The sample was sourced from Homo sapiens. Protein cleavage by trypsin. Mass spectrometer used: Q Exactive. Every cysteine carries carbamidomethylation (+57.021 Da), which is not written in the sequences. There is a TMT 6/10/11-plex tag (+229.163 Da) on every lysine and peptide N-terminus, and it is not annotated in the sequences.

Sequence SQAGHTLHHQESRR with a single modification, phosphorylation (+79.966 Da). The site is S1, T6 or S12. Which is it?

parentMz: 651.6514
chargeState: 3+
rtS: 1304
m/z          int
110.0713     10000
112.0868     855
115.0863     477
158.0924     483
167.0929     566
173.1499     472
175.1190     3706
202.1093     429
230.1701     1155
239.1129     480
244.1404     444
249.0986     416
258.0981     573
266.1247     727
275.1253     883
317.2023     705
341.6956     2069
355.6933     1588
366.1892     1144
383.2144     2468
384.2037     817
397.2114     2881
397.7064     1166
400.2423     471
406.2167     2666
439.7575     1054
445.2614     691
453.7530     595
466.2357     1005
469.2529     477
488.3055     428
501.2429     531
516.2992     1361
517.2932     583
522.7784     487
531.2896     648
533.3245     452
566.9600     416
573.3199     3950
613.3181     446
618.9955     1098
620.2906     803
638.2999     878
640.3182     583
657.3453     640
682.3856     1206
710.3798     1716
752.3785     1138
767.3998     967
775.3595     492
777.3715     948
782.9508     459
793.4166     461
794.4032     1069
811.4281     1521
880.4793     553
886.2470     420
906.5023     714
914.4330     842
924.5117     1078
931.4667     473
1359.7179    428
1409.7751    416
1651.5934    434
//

With the modification at S12, the peptide reads SQAGHTLHHQES(ph)RR. A modification at S12 accounts for b6^2 at 406.2167, b6 at 811.4281 and b7 at 924.5117, whereas one at T6 does not. The modification must be on S12, not on S1, to fit b6^2 at 406.2167, b4 at 573.3199 and b5 at 710.3798.

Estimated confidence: high
What each peak is:
- imm. H, 110.0713
- imm. R-NH3, 112.0868
- y1-NH3, 158.0924
- y1, 175.1190
- intact tag, 230.1701
- int(HT), 239.1129
- int(HQ), 266.1247
- int(HH), 275.1253
- b1, 317.2023
- b5^2, 355.6933
- b6-H2O^2, 397.2114
- b6-NH3^2, 397.7064
- y3-H3PO4, 400.2423
- b6^2, 406.2167
- b2, 445.2614
- b7-H2O^2, 453.7530
- y7-H3PO4^2, 466.2357
- a3, 488.3055
- b3, 516.2992
- b8-NH3^2, 522.7784
- b8^2, 531.2896
- b4, 573.3199
- p-H3PO4^3, 618.9955
- y5-H3PO4, 657.3453
- a5, 682.3856
- b5, 710.3798
- b6-H2O, 793.4166
- b6-NH3, 794.4032
- b6, 811.4281
- b7-H2O, 906.5023
- b7, 924.5117
- y7-H3PO4, 931.4667